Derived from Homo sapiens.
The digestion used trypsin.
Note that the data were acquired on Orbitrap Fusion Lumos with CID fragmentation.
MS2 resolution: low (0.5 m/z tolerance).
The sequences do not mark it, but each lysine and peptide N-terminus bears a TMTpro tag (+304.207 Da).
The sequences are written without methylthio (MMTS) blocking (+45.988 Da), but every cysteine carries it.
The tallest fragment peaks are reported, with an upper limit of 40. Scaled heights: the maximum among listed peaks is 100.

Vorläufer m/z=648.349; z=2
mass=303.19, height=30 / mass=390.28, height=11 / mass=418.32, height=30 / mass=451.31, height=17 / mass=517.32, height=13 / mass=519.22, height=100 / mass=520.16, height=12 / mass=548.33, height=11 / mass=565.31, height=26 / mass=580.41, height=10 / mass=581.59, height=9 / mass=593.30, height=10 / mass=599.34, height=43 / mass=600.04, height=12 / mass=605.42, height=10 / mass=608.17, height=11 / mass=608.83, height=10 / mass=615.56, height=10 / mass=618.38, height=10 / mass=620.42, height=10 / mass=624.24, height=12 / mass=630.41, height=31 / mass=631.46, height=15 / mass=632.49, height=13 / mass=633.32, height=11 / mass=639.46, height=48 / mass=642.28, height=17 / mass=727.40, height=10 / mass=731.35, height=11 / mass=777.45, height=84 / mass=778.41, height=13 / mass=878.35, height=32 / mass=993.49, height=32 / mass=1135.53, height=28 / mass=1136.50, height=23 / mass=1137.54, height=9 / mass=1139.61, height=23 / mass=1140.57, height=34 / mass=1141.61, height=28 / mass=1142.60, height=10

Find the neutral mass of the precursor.
Mass (neutral) 1294.683 Da, computed as (m/z − 1.00728) × 2.

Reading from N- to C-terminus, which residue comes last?
Arginine (R).

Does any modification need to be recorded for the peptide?
Nope.

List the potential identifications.
IFPDSEQR
Match confidence: 90%
Alternative assignments: none close

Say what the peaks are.
303.19 y2, 390.28 a1, 418.32 b1, 519.22 y4, 520.16 y4 M+1, 548.33 b2-NH3, 565.31 b2, 639.46 precursor-H2O 2+, 731.35 y6, 777.45 b4, 778.41 b4 M+1, 878.35 y7, 993.49 b6

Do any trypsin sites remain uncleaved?
No, none.